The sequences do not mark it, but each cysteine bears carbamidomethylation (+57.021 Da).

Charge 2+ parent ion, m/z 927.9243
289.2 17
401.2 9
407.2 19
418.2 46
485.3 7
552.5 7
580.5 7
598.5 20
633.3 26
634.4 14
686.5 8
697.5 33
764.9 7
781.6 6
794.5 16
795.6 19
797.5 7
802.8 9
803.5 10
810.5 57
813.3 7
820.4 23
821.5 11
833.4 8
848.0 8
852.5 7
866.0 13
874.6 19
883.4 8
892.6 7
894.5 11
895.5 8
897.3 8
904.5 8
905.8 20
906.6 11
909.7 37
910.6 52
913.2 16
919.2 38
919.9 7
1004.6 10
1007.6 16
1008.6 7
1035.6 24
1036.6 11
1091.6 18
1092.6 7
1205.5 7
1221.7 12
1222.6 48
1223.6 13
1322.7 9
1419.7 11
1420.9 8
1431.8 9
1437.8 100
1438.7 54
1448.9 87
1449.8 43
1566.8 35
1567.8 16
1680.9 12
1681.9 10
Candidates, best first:
  YSRPEMSAIWTDENR	near certain, 99%
Formula: C79H119N23O27S
Calculated monoisotopic mass: 1853.8366 Da
Error: -1.4 ppm
Share of listed intensity explained: 63%
Bond coverage: 10 of 14
Source protein: Adenylosuccinate lyase (purB, P12047)
Species: Bacillus subtilis
Observed mass: 1853.834 Da
Order not shown by the fragments: Y1-R3, P4-E5, A8-I9
Ions assigned: 1437.8 is b12, 1448.9 is y12, 1438.7 is b12 isotope, 1222.6 is y10, 418.2 is y3, 1449.8 is y12 isotope, 919.2 is prec-H2O++, 1566.8 is b13, 633.3 is b5, 1035.6 is b9, 820.4 is y6, 407.2 is b3, 1091.6 is y9, 289.2 is y2, 1007.6 is a9, 1567.8 is b13 isotope, 1223.6 is y10 isotope, 1680.9 is b14, 1221.7 is b10, 1036.6 is b9 isotope, 894.5 is a8, 1419.7 is b12-H2O, 821.5 is y6 isotope, 1004.6 is y8, 1681.9 is b14 isotope, 1322.7 is b11, 1431.8 is y12-NH3, 401.2 is y3-NH3, 904.5 is b8-H2O, 833.4 is b7-H2O, 1420.9 is b12-H2O isotope, 1205.5 is y10-NH3, 1092.6 is y9 isotope

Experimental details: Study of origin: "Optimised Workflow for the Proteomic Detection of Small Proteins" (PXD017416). organism=Bacillus subtilis subsp. subtilis str. 168. Sample details: strain: 168 trp+; material: cells (intracellular proteins); extract: Arg-C digest; method: LTQ Orbitrap Elite, CID. Fragmentation technique: CID. Low-resolution MS/MS; allow 0.5 m/z on fragment masses.